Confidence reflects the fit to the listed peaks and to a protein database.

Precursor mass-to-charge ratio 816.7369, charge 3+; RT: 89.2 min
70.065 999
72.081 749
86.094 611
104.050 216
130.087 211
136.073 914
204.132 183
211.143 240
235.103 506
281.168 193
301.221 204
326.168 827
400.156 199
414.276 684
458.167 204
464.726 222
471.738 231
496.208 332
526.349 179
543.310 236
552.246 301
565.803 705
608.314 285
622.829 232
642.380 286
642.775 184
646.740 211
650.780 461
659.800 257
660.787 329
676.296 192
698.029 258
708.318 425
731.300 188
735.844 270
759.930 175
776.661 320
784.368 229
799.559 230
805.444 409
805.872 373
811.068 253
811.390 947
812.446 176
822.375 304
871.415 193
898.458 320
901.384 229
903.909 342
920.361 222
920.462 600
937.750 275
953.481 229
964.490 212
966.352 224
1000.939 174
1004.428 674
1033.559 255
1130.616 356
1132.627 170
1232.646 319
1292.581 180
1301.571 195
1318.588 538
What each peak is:
m/z 70.065: immonium P
m/z 136.073: immonium Y
m/z 326.168: internal PLD
m/z 72.081: immonium V
m/z 565.803: y10(2+)
m/z 414.276: y4
m/z 1004.428: b8
m/z 86.094: immonium L/I
m/z 920.462: y8
m/z 1318.588: b11
m/z 708.318: b12(2+)
m/z 805.444: y7
m/z 1130.616: y10
m/z 903.909: b15(2+)
m/z 822.375: b14(2+)
m/z 552.246: b9(2+)
m/z 642.380: y6
m/z 659.800: b11(2+)
m/z 1033.559: y9
m/z 811.068: precursor-17(3+)
m/z 211.143: internal PL
m/z 543.310: y5
m/z 622.829: y11(2+)
m/z 104.050: immonium M
m/z 130.087: y1-17
m/z 1301.571: b11-17
m/z 204.132: y2
Best candidate: AYLDC[Carbamidomethyl]HLMVTNPLDYVEPLGK [0.99]
Chemical formula: C110H170N26O33S2; Error: +1.0 ppm; Bond coverage: 11 of 20; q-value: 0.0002; Protein match: Ribulose-phosphate 3-epimerase (L484_017617, W9SGF0)

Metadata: Origin (species): Morus alba. Experimental condition: material: suspension culture cells; extract: total protein, phenol extraction, tryptic digest; time: 72 h. Digestion: trypsin. The mass spectrometer used was 6550 iFunnel Q-TOF LC/MS, with CID as the fragmentation method.